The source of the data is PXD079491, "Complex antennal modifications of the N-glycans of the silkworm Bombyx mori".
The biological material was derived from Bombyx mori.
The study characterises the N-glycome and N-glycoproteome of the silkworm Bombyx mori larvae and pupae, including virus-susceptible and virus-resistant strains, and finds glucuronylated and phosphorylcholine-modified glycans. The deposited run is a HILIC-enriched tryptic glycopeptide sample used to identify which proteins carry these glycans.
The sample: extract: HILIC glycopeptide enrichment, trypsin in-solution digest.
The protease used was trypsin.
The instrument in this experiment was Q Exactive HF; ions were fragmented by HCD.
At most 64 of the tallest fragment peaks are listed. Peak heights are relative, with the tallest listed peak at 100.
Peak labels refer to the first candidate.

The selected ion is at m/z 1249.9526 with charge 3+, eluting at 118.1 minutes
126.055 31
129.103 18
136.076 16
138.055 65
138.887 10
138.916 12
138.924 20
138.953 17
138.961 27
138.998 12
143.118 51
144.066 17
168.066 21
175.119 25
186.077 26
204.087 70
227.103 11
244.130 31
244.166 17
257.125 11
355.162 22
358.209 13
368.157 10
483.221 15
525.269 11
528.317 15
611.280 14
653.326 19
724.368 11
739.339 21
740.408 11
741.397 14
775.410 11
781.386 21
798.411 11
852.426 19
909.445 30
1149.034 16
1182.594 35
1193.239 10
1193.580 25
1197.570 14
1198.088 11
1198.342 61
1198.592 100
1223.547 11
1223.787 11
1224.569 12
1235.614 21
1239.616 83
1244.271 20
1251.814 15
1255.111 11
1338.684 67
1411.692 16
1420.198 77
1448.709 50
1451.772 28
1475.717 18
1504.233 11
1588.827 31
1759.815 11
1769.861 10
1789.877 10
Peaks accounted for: y1 +R 175.119, y7 775.410, y10 +PFY 1182.594, y11 +G 1239.616, y12 +V 1338.684, y13 +I 1451.772, y14 +H 1588.827, y22^2 1235.614, y26^2 1420.198, y32^3 1193.239, b4 525.269, b5 +Q 653.326, b6 +Q 781.386, b7 +Q 909.445, b20^2 1149.034, b22^2 +IV 1255.111, y21-H2O^2 1198.088, y21-NH3^2 1198.592, y26-NH3^2 1411.692, y27-NH3^2 1475.717, a1 143.118, precursor-NH3^3 1244.271, int(PE) 227.103, int(QQ) 257.125, int(PEQ) 355.162, int(HET) 368.157, int(PEQQ) 483.221, int(PEQQQ) 611.280, int(PEQQQQ) 739.339, imm(Y) 136.076, y32^3 iso1 1193.580
Top hit: [+57.0215]-LPEQQQQPGSQGQEHETTVHIVGPFYSVQSAQR (prob. 0.30) / another sequence or form (prob. 0.70)